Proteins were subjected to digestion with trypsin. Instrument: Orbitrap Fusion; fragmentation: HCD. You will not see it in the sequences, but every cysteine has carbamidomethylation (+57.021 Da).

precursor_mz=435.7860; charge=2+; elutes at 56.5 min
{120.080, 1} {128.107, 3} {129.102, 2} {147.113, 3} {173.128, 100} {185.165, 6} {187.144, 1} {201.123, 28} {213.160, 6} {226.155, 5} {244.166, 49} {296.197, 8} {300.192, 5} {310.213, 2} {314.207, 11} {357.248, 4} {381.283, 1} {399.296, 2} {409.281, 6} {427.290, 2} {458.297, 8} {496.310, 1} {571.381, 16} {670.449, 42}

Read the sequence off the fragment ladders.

With m/z 435.7860 and charge 2+, the precursor has a neutral mass of 869.557 Da.

The y ions, taken from the C-terminus, build up from water plus a proton (19.018):
y1 147.113: +128.095 = K
y2 244.166: +97.053 = P
y3 357.248: +113.082 = L/I
y4 458.297: +101.049 = T
y5 571.381: +113.084 = L/I
y6 670.449: +99.068 = V
Gap from the last y ion to MH+: 200.12 = tentatively L/I + S, or T + V, order unknown

Take a proton (1.007) as the start and read the b series from the N-terminus:
b2 201.123: +200.116 = tentatively L/I + S, or T + V, order unknown
b3 300.192: +99.069 = V

Putting the steps together: [200.116 Da]VLTLPK. This is not a full sequence. Leu and Ile weigh the same, so both are written L.

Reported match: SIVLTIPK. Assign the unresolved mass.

Gap 200.116 -> SI (200.116)
Whole peptide: calculated 869.559 Da, measured 869.557.

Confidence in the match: 99%
Ion assignments: 147.113 (y1+), 244.166 (y2+), 357.248 (y3+), 458.297 (y4+), 571.381 (y5+), 670.449 (y6+), 201.123 (b2+), 300.192 (b3+), 129.102 (y1-H2O+), 226.155 (y2-H2O+), 496.310 (b5-H2O+), 173.128 (a2+), 185.165 (int IV-CO), 213.160 (int IV), 296.197 (int VLT-H2O), 314.207 (int VLT), 427.290 (int IVLT)